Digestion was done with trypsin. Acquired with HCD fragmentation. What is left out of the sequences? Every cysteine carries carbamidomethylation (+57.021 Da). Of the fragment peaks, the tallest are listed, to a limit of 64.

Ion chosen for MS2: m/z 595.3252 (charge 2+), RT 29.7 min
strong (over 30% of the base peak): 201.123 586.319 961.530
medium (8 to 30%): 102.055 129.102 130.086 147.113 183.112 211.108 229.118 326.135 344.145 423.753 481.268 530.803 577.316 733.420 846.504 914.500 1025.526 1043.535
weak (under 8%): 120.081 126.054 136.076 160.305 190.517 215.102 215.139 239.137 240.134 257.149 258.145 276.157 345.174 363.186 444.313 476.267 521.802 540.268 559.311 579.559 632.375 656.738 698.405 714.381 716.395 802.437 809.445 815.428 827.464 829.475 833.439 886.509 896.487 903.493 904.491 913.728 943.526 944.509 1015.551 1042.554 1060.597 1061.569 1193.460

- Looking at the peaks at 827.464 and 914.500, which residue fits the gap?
  gap=87.036; residue=serine (S); residue mass=87.032

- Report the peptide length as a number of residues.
  It has 10 residues.

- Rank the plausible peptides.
  1. EVDLTRLSEK [99%]

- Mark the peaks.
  {"a1": 102.055, "y1-H2O": 129.102, "y1-NH3": 130.086, "y1": 147.113, "a2": 201.123, "b2-H2O": 211.108, "internal-VD": 215.102, "internal-LT": 215.139, "b2": 229.118, "y2-H2O": 258.145, "y2": 276.157, "b3-H2O": 326.135, "b3": 344.145, "y3-H2O": 345.174, "y3": 363.186, "y7++": 423.753, "y4": 476.267, "y8++": 481.268, "y9-H2O++": 521.802, "y9++": 530.803, "b5-H2O": 540.268, "p-H2O++": 586.319, "y5": 632.375, "b6": 714.381, "y6-NH3": 716.395, "y6": 733.420, "b7-H2O": 809.445, "b7": 827.464, "y7-NH3": 829.475, "y7": 846.504, "b8-H2O": 896.487, "b8": 914.500, "y8-H2O": 943.526, "y8-NH3": 944.509, "y8": 961.530, "b9-H2O": 1025.526, "b9": 1043.535, "y9": 1060.597}

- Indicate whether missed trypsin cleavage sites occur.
  Missed cleavage count: 1; located after R6.